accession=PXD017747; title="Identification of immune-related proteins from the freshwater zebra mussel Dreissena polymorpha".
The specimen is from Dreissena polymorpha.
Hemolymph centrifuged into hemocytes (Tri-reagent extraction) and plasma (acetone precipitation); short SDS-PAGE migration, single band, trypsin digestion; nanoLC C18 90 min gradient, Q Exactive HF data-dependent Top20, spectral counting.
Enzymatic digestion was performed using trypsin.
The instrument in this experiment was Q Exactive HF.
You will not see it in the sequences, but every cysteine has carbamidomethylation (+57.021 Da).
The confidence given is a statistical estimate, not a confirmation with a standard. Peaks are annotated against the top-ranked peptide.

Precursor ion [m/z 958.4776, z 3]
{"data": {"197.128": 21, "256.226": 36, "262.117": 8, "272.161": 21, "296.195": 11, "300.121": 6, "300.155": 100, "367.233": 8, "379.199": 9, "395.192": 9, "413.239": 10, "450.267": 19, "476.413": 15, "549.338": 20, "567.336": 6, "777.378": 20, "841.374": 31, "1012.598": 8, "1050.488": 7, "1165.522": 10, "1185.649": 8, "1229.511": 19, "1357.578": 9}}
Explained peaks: 379.199 y3+ +TMK | 841.374 y7+ | 1229.511 y10+ +DCI | 1357.578 y11+ +Q | 300.155 b3+ +GEI | 413.239 b4+ +L | 777.378 y7-CH4SO+ | 1050.488 y9-CH4SO+ | 1165.522 y10-CH4SO+ | 272.161 a3+ | 197.128 int. PV | 262.117 int. FN | 296.195 int. PVV | 367.233 int. PVVA
Proposed sequence: GEILPVVATVFNYLQDCISM(+15.99)EVTMK (0.60) / GEILPVVATVFNYLQDCISMEVTM(+15.99)K (0.25)